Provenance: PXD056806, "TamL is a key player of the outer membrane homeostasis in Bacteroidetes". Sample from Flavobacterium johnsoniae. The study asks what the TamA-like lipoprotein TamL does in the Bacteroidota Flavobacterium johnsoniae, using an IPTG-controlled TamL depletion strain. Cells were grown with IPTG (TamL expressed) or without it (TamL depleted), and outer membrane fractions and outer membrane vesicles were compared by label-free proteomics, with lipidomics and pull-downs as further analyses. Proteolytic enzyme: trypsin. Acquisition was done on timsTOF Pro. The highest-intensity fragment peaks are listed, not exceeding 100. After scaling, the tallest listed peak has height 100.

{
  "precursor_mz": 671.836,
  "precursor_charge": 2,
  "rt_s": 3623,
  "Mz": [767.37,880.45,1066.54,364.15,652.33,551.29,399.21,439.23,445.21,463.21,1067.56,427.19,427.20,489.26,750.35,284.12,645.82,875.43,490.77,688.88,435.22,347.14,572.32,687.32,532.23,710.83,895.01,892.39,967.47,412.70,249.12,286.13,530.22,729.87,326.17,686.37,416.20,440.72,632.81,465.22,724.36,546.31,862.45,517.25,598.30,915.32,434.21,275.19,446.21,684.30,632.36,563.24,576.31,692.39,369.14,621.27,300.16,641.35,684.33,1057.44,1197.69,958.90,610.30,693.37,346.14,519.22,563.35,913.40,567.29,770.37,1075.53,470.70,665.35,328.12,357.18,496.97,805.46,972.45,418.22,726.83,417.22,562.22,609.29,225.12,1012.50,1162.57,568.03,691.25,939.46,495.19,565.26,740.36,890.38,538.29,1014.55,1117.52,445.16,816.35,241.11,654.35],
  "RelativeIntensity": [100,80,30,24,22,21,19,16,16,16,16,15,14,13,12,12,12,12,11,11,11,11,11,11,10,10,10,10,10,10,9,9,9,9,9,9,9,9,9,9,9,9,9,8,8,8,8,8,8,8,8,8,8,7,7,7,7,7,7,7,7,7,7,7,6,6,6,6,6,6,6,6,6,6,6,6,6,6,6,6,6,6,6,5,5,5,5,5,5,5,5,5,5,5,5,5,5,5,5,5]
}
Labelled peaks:
- 551.29: y5
- 767.37: y7 +DT
- 880.45: y8 +I
- 440.72: y8^2
- 1066.54: y10 +SV
- 364.15: b3 +EFS
- 463.21: b4 +V
- 576.31: b5 +I
- 750.35: y7-NH3
- 862.45: y8-H2O
- 598.30: y11-H2O^2
- 346.14: b3-H2O
- 445.21: b4-H2O
- 435.22: a4
Call: EFSVIDTGGYVR (probable)
Chemical formula: C60H91N15O20; Monoisotopic mass: 1341.6565 Da; Cleavages seen: 5 of 11; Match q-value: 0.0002; Source protein: GTPase Der (der, A5FIR0); Organism: Flavobacterium johnsoniae; Stretches of unproven order: E1-F2, D6-T7, G8-R12